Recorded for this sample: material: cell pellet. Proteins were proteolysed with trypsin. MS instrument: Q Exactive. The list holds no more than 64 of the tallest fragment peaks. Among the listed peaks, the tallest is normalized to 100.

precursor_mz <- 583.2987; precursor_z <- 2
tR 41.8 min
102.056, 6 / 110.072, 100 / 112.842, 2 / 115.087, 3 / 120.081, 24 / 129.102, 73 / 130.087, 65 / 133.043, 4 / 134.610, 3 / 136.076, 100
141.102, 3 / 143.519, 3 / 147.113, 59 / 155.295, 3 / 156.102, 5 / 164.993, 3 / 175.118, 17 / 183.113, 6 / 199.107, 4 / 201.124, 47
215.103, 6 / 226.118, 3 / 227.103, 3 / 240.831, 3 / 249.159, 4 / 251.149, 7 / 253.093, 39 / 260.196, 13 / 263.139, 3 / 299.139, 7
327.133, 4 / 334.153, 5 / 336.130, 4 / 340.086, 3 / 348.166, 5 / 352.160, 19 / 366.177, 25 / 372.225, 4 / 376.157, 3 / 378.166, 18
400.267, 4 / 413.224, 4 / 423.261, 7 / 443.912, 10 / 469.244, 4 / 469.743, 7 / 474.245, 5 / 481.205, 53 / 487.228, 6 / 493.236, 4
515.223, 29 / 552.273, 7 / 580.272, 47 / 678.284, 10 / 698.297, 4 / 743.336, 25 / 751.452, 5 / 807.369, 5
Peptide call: DIHDVYYIK
Confidence: 75%
Lower-ranked matches: DIHDVYYLK [25%]
Precursor neutral mass: 1164.583 Da
Fragment matches (best match): 110.072 Imm-H, 129.102 y1-H2O, 130.087 y1-NH3, 136.076 Imm-Y, 147.113 y1, 201.124 a2, 215.103 DV internal, 251.149 IH internal, 253.093 HD internal, 260.196 y2, 263.139 VY internal, 299.139 YY-CO internal, 327.133 YY internal, 348.166 b3-H2O, 352.160 HDV internal, 366.177 b3, 378.166 DVY internal, 423.261 y3, 469.244 y7++, 481.205 b4, 515.223 HDVY internal, 552.273 a5, 580.272 b5, 743.336 b6